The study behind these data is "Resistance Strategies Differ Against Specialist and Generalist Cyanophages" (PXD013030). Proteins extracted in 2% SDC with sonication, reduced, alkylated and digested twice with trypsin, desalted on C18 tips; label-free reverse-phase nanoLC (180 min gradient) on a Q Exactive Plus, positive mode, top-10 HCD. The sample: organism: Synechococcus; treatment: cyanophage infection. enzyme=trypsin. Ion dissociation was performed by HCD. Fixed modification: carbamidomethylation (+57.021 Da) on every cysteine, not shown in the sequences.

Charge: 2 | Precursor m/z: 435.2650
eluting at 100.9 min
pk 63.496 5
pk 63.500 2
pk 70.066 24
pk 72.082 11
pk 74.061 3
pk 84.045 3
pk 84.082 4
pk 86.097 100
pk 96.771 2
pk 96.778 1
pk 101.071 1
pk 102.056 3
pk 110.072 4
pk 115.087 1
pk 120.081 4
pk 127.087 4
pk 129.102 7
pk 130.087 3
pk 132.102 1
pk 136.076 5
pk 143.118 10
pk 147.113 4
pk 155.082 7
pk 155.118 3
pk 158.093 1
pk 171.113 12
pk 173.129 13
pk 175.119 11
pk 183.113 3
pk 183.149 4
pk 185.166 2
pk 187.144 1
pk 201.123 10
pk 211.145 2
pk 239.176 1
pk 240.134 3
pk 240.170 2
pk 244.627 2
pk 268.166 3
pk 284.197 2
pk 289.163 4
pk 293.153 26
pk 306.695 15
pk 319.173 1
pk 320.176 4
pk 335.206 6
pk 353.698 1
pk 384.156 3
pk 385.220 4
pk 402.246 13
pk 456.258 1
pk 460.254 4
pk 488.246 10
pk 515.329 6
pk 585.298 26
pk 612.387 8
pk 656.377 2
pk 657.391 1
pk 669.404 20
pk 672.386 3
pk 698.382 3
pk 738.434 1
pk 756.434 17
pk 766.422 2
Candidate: SLGPILNR (prob. 65%); or SIGPILNR (prob. 35%)
I/L variants: identical fragment masses.
Peak assignments for the leading candidate:
y1+	175.119
y2+	289.163
y3+	402.246
y4+	515.329
y5+	612.387
y5++	306.695
y6+	669.404
y6++	335.206
b2+	201.123
y1-NH3+	158.093
y3-NH3+	385.220
b2-H2O+	183.113
b3-H2O+	240.134
a2+	173.129
GP-CO internal	127.087
LG-CO internal	143.118
GP internal	155.082
LG internal	171.113
PI-CO internal	183.149
PI internal	211.145
LGP internal	268.166
imm. P	70.066
imm. L/I	86.097